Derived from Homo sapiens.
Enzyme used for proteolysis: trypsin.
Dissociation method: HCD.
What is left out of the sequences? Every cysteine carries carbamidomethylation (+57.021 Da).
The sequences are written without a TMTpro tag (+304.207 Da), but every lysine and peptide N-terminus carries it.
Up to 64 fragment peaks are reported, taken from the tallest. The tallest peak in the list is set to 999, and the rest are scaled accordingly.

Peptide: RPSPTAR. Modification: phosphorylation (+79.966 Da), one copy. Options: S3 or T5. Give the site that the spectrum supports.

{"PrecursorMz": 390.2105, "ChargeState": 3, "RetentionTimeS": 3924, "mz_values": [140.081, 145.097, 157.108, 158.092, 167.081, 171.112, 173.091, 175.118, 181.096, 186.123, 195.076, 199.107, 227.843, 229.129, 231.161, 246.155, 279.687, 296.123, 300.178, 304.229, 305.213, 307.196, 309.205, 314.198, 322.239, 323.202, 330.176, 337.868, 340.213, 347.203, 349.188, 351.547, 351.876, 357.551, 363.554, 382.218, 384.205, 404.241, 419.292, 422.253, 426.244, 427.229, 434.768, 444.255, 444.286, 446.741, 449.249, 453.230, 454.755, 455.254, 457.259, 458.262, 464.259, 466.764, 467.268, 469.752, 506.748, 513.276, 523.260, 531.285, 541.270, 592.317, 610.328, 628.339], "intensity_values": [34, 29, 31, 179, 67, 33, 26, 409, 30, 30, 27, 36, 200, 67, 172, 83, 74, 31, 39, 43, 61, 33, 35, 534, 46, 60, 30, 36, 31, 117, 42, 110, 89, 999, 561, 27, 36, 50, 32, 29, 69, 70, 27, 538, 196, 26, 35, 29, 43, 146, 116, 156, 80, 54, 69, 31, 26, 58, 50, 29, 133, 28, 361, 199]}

The modified site is S3, giving RPS(ph)PTAR. Localization to S3 is in line with y3 at 347.203 and y4 at 444.255; localization to T5 is not.

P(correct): 0.99
Peak identities:
175.118	y1
246.155	y2
347.203	y3
444.255	y4
231.161	b1(2+)
279.687	b2(2+)
157.108	y1-H2O
158.092	y1-NH3
229.129	y2-NH3
330.176	y3-NH3
426.244	y4-H2O
427.229	y4-NH3
513.276	y5-H3PO4
610.328	y6-H3PO4
314.198	b3-H3PO4(2+)
453.230	b5-H2O(2+)
357.551	prec-H3PO4(3+)
384.205	prec-H2O(3+)
145.097	int TA-CO
171.112	int PT-CO
173.091	int TA
181.096	int PT-H2O
199.107	int PT
305.213	cleaved tag